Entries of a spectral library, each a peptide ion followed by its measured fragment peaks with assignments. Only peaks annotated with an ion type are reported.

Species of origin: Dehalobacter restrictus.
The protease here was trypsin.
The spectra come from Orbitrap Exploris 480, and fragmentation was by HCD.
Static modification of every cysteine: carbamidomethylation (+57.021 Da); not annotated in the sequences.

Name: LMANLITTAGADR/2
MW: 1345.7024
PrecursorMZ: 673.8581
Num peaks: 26
175.12 21 y1
186.09 13 internal-AN
200.14 5 internal-NL-28
217.14 45 a2
228.13 5 internal-NL
245.13 29 b2
299.17 17 internal-ANL
316.17 8 b3
317.13 10 internal-MAN
341.22 5 internal-NLI
402.22 7 a4
412.26 6 internal-ANLI
413.18 5 b4-17
418.21 11 y4
430.21 17 b4
489.24 13 y5
515.30 8 a5
526.27 6 b5-17
543.30 11 b5
590.29 21 y6
691.34 100 y7
804.42 84 y8
917.50 23 y9
1031.55 26 y10
1102.58 48 y11
1233.62 5 y12
P(correct): 99%

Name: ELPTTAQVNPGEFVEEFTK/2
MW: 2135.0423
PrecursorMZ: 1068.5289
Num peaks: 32
171.11 12 internal-PT-28
181.10 10 internal-PT-18
199.11 17 internal-PT
215.14 16 a2
243.13 9 b2
248.16 9 y2
282.15 31 internal-PTT-18
284.12 6 internal-PGE
300.16 11 internal-PTT
301.15 7 internal-TAQ
371.19 13 internal-PTTA
395.23 14 y3
499.25 34 internal-PTTAQ
506.26 16 y4-18
524.27 19 y4
530.26 6 internal-PGEFV
595.31 9 b6-18
598.32 21 internal-PTTAQV
653.31 21 y5
659.30 8 internal-PGEFVE
752.38 12 y6
899.45 17 y7
947.46 10 y17^2+
1085.51 12 y9
1164.56 8 y10-18
1182.57 100 y10
1279.59 8 y11-17
1296.61 55 y11
1395.68 28 y12
1506.71 11 y13-17
1523.74 12 y13
1594.77 12 y14
P(correct): 99%

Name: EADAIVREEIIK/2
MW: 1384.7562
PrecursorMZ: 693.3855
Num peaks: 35
129.10 46 y1-18
130.09 51 y1-17
147.11 90 y1
173.09 23 a2
183.08 13 b2-18
201.09 10 b2
260.20 44 y2
298.10 16 b3-18
316.11 13 b3
369.14 16 b4-18
373.28 8 y3
387.15 15 b4
482.22 9 b5-18
507.25 10 b9^2+
514.26 11 internal-VREE
535.83 30 y9^2+
593.34 7 y10^2+
628.86 12 y11^2+
684.38 29 precursor-18^2+
787.47 10 y6
869.51 7 y7-17
884.45 10 b8
886.54 24 y7
985.49 7 a9
995.48 22 b9-18
999.62 14 y8
1013.49 100 b9
1070.66 12 y9
1098.58 18 a10
1108.56 17 b10-18
1126.57 95 b10
1185.68 21 y10
1211.66 28 a11
1221.65 8 b11-18
1239.66 44 b11
P(correct): 99%

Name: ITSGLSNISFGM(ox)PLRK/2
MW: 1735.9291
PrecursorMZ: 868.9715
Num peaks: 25
120.08 20 imm. F
129.10 71 y1-18
147.11 20 y1
187.14 46 a2
197.13 18 b2-18
201.12 22 internal-LS
215.14 41 b2
331.20 20 a4
341.18 29 b4-18
359.19 39 b4
513.35 44 y4
717.41 63 y6
761.90 25 y14^2+
800.48 25 y7-64
836.97 45 precursor-64^2+
860.46 18 precursor-17^2+
887.51 93 y8-64
951.51 100 y8
1000.59 26 y9-64
1064.59 22 y9
1114.64 29 y10-64
1178.63 28 y10
1201.67 60 y11-64
1265.67 51 y11
1458.80 19 y14-64
P(correct): 99%

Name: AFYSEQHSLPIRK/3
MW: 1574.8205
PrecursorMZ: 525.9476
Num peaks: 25
110.07 20 imm. H
120.08 100 imm. F
129.10 9 y1-18
136.08 43 imm. Y
147.11 6 y1
191.12 79 a2
219.11 17 b2
223.11 4 internal-YS-28
251.10 4 internal-YS
425.77 9 y7^2+
480.79 6 y8-18^2+
481.29 8 y8-17^2+
513.35 38 y4
545.31 5 y9-18^2+
554.32 5 y9^2+
588.83 6 y10-18^2+
597.83 30 y10^2+
626.43 11 y5
670.36 8 y11-18^2+
670.86 11 y11-17^2+
679.37 40 y11^2+
713.47 36 y6
752.90 4 y12^2+
850.53 23 y7
978.58 6 y8
P(correct): 99%

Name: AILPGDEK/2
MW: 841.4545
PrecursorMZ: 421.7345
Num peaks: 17
129.10 26 y1-18
130.09 12 y1-17
147.11 19 y1
157.13 99 a2
185.13 59 b2
258.15 14 y2-18
270.11 17 internal-PGD
273.13 15 y5^2+
276.16 17 y2
383.19 5 internal-LPGD
391.18 7 y3
399.15 21 internal-PGDE
448.20 16 y4
527.25 11 y5-18
545.26 100 y5
640.33 6 y6-18
658.34 39 y6
P(correct): 99%